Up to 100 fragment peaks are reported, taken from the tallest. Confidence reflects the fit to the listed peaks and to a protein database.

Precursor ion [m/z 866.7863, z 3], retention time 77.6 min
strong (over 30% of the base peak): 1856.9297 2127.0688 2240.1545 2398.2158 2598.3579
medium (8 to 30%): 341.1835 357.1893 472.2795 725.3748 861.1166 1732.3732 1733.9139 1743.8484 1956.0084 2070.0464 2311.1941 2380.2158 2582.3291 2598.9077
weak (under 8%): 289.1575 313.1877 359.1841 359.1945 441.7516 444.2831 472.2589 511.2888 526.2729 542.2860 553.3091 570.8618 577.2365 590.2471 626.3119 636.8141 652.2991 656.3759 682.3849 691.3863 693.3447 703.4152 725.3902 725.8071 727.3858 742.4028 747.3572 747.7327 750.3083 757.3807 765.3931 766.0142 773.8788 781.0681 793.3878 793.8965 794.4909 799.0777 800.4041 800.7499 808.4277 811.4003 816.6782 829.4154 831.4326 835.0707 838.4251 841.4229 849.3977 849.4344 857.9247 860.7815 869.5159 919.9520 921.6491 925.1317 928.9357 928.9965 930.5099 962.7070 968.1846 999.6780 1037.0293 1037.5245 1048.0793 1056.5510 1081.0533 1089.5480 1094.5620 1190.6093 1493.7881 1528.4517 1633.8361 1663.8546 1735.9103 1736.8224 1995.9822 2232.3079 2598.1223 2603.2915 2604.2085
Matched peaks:
- 341.1835: b4-H2O
- 359.1945: b4
- 444.2831: a5
- 472.2795: b5
- 511.2888: b6-H2O
- 626.3119: b7-NH3
- 636.8141: y11²⁺
- 725.3902: b8-NH3
- 742.4028: b8
- 765.3931: y6
- 793.3878: y14²⁺
- 793.8965: y14²⁺ 13C
- 860.7815: parent-H2O³⁺
- 861.1166: parent-NH3³⁺
- 919.9520: y17-H2O²⁺
- 1190.6093: y23-H2O²⁺
- 1743.8484: y16
- 1856.9297: y17
- 1956.0084: y18
- 2070.0464: y19
- 2127.0688: y20
- 2240.1545: y21
- 2311.1941: y22
- 2380.2158: y23-H2O
- 2398.2158: y23
Likeliest peptide: SLSALGNVISALAEGSTYVPYRDSK (0.90)
Chemical formula: C114H184N30O39
Precursor mass error: +1.3 ppm
Intensity explained: 54%
Backbone bonds with an ion: 11 of 24
Protein match: Kinesin-like protein (KIF5B, A0A3Q1MXL6)
Residues: 284-308
Protein's organism: Bos taurus
Observed mass: 2597.337 Da

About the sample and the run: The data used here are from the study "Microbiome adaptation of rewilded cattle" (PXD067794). Biological source: Bos taurus. Sample details: material: feces; setting: rewilded free-ranging herd, forest and coastal foraging; extract: microbial cell protein, in-gel tryptic digest. The proteins had been digested by trypsin. Note that the instrument was timsTOF Pro.